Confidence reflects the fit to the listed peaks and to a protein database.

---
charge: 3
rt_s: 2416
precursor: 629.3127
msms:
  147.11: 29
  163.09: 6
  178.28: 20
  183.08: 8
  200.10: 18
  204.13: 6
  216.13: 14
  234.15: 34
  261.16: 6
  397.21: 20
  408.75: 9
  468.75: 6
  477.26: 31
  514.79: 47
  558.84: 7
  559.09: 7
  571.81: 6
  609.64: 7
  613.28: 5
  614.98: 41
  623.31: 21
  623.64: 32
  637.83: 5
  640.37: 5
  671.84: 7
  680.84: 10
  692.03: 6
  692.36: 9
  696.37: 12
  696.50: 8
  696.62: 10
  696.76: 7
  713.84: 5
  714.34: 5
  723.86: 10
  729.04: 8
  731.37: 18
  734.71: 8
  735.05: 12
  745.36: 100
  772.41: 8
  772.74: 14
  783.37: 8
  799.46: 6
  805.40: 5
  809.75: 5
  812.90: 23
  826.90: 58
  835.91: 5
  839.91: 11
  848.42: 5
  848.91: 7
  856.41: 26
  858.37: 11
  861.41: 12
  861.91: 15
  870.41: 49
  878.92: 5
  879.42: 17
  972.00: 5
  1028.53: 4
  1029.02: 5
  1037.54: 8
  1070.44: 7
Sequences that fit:
1. [Carbamyl]-FLRSIRPDNMSEYSK | 0.70
Assignments: y1 = 147.11 | a1 = 163.09 | y2-H2O = 216.13 | y2 = 234.15 | y3 = 397.21 | b6^2+ = 408.75 | b8^2+ = 514.79 | b9^2+ = 571.81 | y5 = 613.28 | parent-H2O^3+ = 623.31 | parent-NH3^3+ = 623.64 | b11-H2O^2+ = 671.84 | b11^2+ = 680.84 | y12^2+ = 713.84 | y12^2+ iso1 = 714.34 | b12^2+ = 745.36 | y13-NH3^2+ = 783.37 | b6-NH3 = 799.46 | b13^2+ = 826.90 | y14-NH3^2+ = 839.91 | y7 = 858.37 | b14-H2O^2+ = 861.41 | b14-NH3^2+ = 861.91 | b14^2+ = 870.41 | y9 = 1070.44

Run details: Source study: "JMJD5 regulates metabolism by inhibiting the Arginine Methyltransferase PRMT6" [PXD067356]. Species listed for the study: Homo sapiens and Mus musculus. The sample: genotype: JMJD5 wild type. Proteins were subjected to digestion with trypsin. Mass spectrometer: Orbitrap Fusion Lumos. Fragmentation method: HCD.